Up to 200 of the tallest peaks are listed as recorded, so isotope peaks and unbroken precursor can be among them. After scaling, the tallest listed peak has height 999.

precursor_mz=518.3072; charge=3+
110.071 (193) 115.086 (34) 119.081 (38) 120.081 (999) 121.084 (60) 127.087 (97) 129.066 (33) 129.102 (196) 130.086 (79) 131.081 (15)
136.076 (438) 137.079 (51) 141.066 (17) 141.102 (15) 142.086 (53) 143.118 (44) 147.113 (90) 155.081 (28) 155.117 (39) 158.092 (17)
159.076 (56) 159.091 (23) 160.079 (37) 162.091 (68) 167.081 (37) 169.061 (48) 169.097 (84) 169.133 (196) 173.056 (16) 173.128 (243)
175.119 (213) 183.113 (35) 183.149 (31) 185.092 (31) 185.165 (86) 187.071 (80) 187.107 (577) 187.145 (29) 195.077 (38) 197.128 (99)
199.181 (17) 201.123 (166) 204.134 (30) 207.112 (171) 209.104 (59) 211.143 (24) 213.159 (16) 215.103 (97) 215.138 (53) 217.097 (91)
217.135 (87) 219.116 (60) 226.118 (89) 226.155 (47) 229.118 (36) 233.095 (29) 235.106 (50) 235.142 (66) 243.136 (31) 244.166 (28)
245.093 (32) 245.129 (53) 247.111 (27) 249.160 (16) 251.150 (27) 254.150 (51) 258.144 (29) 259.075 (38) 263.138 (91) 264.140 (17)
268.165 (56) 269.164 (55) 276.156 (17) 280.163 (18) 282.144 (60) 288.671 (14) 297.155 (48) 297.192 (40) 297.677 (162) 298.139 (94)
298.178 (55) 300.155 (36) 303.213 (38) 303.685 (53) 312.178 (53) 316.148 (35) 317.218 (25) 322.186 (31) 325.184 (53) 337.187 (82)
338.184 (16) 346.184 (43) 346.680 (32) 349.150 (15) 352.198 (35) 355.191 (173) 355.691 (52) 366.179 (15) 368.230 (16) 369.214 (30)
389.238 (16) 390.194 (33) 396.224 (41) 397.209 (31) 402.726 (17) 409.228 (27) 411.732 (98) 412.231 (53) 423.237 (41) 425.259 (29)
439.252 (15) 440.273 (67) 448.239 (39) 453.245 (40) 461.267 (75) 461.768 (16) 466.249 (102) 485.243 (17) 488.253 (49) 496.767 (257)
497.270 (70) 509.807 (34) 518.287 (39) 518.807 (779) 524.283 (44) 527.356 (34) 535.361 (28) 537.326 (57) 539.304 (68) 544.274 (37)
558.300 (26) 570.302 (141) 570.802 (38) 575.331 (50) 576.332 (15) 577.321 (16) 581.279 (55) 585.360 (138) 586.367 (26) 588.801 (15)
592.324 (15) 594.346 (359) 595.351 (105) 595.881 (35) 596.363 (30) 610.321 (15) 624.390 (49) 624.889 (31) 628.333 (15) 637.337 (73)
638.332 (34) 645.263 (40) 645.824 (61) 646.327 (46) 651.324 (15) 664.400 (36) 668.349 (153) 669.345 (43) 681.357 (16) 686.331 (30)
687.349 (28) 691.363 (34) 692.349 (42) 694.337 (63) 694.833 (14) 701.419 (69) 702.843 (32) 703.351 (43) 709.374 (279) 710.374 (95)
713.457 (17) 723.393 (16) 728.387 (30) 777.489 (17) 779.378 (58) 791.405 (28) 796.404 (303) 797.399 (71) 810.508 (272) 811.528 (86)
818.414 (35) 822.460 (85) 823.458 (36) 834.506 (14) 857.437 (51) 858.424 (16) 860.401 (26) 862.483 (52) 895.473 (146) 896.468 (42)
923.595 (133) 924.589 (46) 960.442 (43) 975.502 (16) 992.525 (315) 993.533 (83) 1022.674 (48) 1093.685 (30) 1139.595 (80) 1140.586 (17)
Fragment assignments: 147.113 [y1 +K] | 276.156 [y2 +E] | 389.238 [y3 +L] | 585.360 [y5 +PV] | 713.457 [y6 +K] | 810.508 [y7 +P] | 923.595 [y8 +L] | 595.881 [y11++ +PAV] | 624.390 [y12++ +G] | 440.273 [y13+++ +A] | 235.106 [b2 +FS] | 129.102 [y1-H2O] | 130.086 [y1-NH3] | 258.144 [y2-H2O] | 217.097 [b2-H2O] | 207.112 [a2] | 226.118 [internal AGP] | 268.165 [internal PAV] | 297.155 [internal AGPA] | 439.252 [internal PVLE] | 535.361 [internal PKPVL] | 664.400 [internal PKPVLE] | 120.081 [imm(F)] | 121.084 [imm(F) M+1] | 586.367 [y5 M+1] | 624.889 [y12++ M+1]
Leading candidate: FSAGPAVLPKPVLEK (90%)
Modified residues: none; Molecular formula: C74H121N17O19; Monoisotopic mass: 1551.9025 Da; From protein: Phosphoserine aminotransferase (serC, Q8DSV3); Organism: Streptococcus mutans; Measured neutral mass: 1551.900 Da; Peptide ends: one end was not made by the enzyme; Stretches of unproven order: F1-S2, P5-V7, P11-V12

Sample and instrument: Taxon: Streptococcus mutans serotype C. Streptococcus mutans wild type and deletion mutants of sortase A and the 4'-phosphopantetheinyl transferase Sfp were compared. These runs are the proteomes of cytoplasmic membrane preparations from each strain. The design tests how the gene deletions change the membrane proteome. The sample: material: cytoplasmic membrane; medium: Terleckyj defined medium; genotype: wild type. Protein digestion was performed with trypsin. Note that the instrument was Q Exactive HF.